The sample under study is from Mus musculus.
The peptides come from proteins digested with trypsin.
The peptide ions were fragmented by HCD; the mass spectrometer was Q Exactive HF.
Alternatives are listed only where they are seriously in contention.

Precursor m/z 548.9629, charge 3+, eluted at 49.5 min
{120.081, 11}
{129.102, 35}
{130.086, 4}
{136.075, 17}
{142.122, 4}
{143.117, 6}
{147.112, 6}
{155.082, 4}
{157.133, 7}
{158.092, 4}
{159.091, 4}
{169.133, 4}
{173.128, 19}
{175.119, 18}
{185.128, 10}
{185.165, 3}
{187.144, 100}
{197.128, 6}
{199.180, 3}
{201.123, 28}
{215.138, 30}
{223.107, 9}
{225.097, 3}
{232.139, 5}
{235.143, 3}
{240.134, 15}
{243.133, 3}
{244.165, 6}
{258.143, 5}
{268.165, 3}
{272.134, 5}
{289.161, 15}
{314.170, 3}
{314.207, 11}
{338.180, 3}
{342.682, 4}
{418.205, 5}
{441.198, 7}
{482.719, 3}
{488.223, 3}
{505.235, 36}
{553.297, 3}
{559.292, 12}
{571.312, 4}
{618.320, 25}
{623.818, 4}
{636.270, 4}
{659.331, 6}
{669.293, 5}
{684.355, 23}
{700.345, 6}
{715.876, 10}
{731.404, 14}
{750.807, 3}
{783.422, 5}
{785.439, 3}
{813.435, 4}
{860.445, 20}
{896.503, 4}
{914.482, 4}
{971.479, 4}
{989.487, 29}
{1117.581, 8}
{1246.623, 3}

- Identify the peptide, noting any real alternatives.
  TLLAEKEELLSENR
Confidence: high

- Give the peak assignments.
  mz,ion
175.119,y1+
289.161,y2+
418.205,y3+
505.235,y4+
618.320,y5+
731.404,y6+
860.445,y7+
989.487,y8+
1117.581,y9+
559.292,y9++
1246.623,y10+
623.818,y10++
659.331,y11++
715.876,y12++
215.138,b2+
785.439,b7+
914.482,b8+
158.092,y1-NH3+
272.134,y2-NH3+
971.479,y8-H2O+
197.128,b2-H2O+
187.144,a2+
157.133,int LA-CO
173.128,int LS-CO
185.128,int LA
201.123,int LS
240.134,int EK-H2O
243.133,int EL
258.143,int EK
314.170,int LAE
314.207,int LLS

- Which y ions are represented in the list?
  y1, y2, y3, y4, y5, y6, y7, y8, y9, y10, y11 and y12.

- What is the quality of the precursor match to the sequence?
  The calculated m/z comes out at 548.9649, for an error of -3.7 ppm.

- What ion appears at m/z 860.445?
  m/z 860.445 = y7+; the last 7 residues (ELLSENR), charge 1+.

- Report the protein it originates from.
  CAP-GLY domain containing linker protein 1 (Clip1, F7CB97), residues 469 to 482.